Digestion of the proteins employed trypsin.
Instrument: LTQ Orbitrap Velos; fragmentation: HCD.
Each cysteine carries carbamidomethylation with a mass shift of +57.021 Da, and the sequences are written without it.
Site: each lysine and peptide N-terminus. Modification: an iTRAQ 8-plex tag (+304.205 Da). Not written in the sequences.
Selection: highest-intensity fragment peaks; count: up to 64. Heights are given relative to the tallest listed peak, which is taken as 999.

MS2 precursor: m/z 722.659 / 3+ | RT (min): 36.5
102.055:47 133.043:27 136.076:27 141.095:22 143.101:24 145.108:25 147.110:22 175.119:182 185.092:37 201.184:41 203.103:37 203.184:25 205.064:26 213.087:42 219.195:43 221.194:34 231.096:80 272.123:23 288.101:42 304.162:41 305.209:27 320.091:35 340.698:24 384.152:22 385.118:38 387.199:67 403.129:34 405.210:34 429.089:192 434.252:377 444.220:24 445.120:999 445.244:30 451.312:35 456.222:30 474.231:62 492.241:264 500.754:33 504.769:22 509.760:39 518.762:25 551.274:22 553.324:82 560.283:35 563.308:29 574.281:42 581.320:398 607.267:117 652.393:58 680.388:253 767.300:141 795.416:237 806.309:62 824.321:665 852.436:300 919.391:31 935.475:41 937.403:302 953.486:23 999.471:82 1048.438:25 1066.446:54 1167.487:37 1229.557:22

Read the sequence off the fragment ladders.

Precursor record: m/z 722.659 | charge 3+ | neutral mass 2164.955 Da.

Beginning at water plus a proton (19.018), read the y ions from the C-terminus:
y1 175.119: +156.101 = R
y2 304.162: +129.043 = E
y3 405.210: +101.048 = T
y4 492.241: +87.031 = S
y5 607.267: +115.026 = D
y6 767.300: +160.033 = C(+57.02)
y7 824.321: +57.021 = G
y8 937.403: +113.082 = L/I
y9 1066.446: +129.043 = E
y10 1167.487: +101.041 = T
Taking the last y ion from MH+ leaves 998.48 = an unread stretch

Reading the b ions from the N-terminus, with a proton (1.007) as the start:
b1 434.252: +433.245 = E with the terminal +304.21
b2 581.320: +147.068 = F
b3 680.388: +99.068 = V
b4 795.416: +115.028 = D
b5 852.436: +57.020 = G
b6 999.471: +147.035 = M(+15.99)
b8 1229.557: +230.086 = possibly E + T

Matched to EFVDGM(ox)TELGCDSTER, 2164.956 Da calc. The mass differences alone cannot distinguish L from I.

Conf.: 0.99
Peak identities:
175.119: y1
304.162: y2
405.210: y3
492.241: y4
607.267: y5
767.300: y6
384.152: y6^2
824.321: y7
937.403: y8
1066.446: y9
1167.487: y10
434.252: b1
581.320: b2
680.388: b3
795.416: b4
852.436: b5
999.471: b6
1229.557: b8
387.199: y3-H2O
474.231: y4-H2O
806.309: y7-H2O
919.391: y8-H2O
1048.438: y9-H2O
563.308: b2-H2O
935.475: b6-CH4SO
553.324: a2
652.393: a3
203.103: int TE-CO
205.064: int GM(ox)
213.087: int TE-H2O
231.096: int TE
272.123: int VDG
320.091: int DGM(ox)
102.055: imm. E
133.043: imm. C(cam)
305.209: cleaved tag